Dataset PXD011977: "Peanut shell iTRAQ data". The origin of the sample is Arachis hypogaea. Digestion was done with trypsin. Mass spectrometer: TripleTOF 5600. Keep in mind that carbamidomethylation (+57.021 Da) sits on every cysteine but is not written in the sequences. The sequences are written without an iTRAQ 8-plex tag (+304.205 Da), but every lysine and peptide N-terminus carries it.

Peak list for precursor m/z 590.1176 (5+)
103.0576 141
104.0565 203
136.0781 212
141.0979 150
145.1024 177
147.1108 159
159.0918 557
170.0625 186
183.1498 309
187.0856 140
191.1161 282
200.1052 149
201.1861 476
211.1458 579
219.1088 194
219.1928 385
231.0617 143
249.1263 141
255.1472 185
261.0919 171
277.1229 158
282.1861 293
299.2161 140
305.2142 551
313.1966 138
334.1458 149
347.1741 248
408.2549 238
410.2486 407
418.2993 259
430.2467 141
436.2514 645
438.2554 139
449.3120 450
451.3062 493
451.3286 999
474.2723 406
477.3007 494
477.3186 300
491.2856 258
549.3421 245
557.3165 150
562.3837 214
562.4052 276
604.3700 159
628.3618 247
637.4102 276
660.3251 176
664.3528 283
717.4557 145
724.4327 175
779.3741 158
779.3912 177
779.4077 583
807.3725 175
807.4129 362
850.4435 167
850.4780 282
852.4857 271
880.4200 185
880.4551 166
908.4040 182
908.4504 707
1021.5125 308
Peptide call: MLDDEIPLAQFAVAFEGASWK
Probability correct: 90%
Other candidates: n/a
Precursor mass error: +2.0 ppm
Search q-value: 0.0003
Fragment ions:
159.09: Imm-W
305.21: whole tag
347.17: int AQF
408.25: a1
436.25: b1
549.34: b2
637.41: y2
664.35: b3
724.43: y3
779.39: b4
852.49: y5
908.45: b5
1021.51: b6